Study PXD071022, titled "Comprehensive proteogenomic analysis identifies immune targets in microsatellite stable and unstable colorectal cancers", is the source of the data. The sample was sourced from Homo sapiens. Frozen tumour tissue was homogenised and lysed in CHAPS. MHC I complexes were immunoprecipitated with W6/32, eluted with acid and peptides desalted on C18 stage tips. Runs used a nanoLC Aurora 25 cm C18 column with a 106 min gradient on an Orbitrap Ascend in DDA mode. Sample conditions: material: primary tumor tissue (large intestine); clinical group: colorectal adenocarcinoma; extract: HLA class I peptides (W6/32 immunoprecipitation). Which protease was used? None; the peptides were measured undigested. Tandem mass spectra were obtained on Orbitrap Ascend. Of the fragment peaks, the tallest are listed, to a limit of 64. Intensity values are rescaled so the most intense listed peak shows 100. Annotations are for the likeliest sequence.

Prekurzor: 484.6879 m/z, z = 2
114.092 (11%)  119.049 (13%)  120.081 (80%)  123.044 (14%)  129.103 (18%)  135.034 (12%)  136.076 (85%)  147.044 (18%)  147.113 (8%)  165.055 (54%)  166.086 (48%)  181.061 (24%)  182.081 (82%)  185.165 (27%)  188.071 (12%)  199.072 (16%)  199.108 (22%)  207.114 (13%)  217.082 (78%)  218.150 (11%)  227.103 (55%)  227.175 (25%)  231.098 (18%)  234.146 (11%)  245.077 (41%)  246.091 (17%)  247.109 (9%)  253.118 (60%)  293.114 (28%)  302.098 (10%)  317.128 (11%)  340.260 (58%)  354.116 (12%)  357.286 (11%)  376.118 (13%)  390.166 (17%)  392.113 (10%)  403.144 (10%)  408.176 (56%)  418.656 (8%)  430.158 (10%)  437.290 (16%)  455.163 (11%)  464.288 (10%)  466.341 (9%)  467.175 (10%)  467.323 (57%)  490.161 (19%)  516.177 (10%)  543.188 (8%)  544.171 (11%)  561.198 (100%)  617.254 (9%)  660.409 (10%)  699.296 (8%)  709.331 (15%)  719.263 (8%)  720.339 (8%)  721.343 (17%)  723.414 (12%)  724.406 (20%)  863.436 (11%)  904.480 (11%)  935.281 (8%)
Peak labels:
- y(1), 182.081
- y(3), 408.176
- b(2), 245.077
- b(3), 376.118
- b(4), 490.161
- b(5), 561.198
- y(2)-H2O, 293.114
- y(3)-H2O, 390.166
- b(5)-H2O, 543.188
- b(5)-NH3, 544.171
- a(2), 217.082
- internal MNA, 317.128
- immonium Y, 136.076
Peptide call: DEMNAPEY [99%]
PTMs: none
Precursor mass error: +2.0 ppm
Matched intensity: 36%
Bond coverage: 5 of 7
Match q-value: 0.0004
Order taken from the database: D1-E2, P6-E7